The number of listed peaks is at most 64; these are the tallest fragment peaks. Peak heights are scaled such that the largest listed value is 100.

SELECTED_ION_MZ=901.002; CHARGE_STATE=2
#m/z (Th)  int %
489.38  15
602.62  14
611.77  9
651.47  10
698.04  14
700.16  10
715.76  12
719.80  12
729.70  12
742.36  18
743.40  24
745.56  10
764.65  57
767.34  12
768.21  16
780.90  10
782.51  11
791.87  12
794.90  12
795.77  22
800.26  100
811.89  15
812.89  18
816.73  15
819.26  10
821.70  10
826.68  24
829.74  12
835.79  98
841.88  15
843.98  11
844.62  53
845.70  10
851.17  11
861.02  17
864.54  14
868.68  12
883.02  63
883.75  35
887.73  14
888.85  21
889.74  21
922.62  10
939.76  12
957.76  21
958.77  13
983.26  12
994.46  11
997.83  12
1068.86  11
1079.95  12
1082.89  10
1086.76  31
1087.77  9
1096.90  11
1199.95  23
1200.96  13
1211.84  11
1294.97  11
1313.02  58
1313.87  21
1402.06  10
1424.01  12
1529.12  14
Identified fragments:
489.38: y6
715.76: y8
1402.06: y14
1086.76: b10
1313.02: b12
1068.86: b10-H2O
1294.97: b12-H2O
816.73: a8
602.62: y7 or b6
826.68: b8-H2O or y9-H2O
844.62: y9 or b8
939.76: b9-H2O or y10-H2O
957.76: y10 or b9
1199.95: y12 or b11
1087.77: b10 iso1
1313.87: b12 iso1
Proposed peptides:
- QASITTELIEIISGAAAL: low

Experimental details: Sample species: Selaginella moellendorffii. Digestion: trypsin. Run on Orbitrap Fusion Lumos. Fragment masses are of low resolution, good to about 0.5 m/z.